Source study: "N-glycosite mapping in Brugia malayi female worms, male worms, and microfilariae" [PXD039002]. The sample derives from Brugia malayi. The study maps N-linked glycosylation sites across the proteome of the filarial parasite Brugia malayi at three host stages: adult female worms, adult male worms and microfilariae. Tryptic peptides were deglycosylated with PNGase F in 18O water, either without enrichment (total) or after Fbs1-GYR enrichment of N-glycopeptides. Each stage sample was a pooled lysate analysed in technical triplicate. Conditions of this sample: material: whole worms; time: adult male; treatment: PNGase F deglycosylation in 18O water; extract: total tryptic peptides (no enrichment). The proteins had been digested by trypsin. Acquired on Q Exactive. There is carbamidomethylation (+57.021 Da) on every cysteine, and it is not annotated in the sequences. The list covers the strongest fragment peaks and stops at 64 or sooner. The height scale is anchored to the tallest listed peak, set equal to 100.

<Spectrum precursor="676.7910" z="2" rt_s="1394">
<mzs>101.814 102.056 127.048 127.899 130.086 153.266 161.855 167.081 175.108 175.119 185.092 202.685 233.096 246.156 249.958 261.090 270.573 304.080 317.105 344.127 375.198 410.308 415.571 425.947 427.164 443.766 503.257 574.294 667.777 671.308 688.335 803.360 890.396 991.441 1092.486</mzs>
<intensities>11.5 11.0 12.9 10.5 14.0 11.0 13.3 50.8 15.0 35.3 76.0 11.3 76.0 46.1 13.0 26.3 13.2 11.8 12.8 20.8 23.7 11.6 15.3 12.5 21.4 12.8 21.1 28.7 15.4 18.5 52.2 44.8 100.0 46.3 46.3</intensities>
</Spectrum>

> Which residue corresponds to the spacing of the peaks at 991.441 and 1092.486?
Gap 101.045: threonine (T), residue mass 101.048.

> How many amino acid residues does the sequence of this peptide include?
It contains 12 residues.

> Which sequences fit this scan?
EMTTSDNAQEAR (99%)

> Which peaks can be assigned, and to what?
102.056 a(1)
175.119 y(1)
233.096 a(2)
246.156 y(2)
261.090 b(2)
344.127 b(3)-H2O
375.198 y(3)
503.257 y(4)
574.294 y(5)
671.308 y(6)-NH3
688.335 y(6)
803.360 y(7)
890.396 y(8)
991.441 y(9)
1092.486 y(10)

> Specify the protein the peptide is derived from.
Dihydrolipoamide acetyltransferase component of pyruvate dehydrogenase complex (bma-dbt-1, A0A158Q1K0), residues 118 to 129.